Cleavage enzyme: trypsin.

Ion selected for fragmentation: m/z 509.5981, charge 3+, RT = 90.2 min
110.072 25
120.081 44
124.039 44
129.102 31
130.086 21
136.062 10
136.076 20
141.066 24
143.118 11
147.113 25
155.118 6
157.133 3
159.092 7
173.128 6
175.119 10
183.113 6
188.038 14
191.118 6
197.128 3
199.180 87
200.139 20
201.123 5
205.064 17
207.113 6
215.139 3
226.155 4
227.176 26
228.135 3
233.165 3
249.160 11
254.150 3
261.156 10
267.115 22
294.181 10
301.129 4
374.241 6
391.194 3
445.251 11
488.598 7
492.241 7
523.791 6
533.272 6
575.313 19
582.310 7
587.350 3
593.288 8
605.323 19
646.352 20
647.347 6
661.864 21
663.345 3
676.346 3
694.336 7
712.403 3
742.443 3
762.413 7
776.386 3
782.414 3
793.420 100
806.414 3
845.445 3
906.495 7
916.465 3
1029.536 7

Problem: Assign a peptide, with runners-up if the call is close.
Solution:
  (cam)-M(ox)IYNIRPNSAFK [strong]

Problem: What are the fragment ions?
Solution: Imm-F (120.08); y1-H2O (129.10); y1-NH3 (130.09); Imm-Y (136.08); y1 (147.11); y3^2+ (183.11); b1 (205.06); b2-CH4SO (254.15); y2 (294.18); y9^2+ (523.79); y10^2+ (605.32); y11^2+ (661.86); y6 (663.35)